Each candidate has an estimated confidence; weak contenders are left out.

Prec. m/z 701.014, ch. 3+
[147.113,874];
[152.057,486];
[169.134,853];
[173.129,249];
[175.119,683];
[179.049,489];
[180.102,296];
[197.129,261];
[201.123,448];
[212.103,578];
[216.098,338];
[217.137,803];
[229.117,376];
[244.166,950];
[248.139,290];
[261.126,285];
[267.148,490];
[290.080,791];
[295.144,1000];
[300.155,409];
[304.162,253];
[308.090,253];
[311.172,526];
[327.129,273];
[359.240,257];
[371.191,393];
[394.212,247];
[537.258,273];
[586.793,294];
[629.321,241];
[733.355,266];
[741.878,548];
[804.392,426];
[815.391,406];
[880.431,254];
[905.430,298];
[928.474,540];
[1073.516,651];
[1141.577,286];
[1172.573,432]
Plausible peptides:
1) SRIM[Oxidation]DPNVVGQNHYDIAR - likely
Assignments: 175.119 y1; 359.240 y3; 1073.516 y9; 537.258 y9^2+; 1172.573 y10; 586.793 y10^2+; 741.878 y13^2+; 733.355 y13-NH3^2+

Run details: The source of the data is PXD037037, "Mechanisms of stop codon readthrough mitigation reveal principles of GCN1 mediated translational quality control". The study's record names Caenorhabditis elegans and Homo sapiens. Peptides were produced with trypsin as the protease. Fragment spectra were generated by HCD and measured on Q Exactive HF.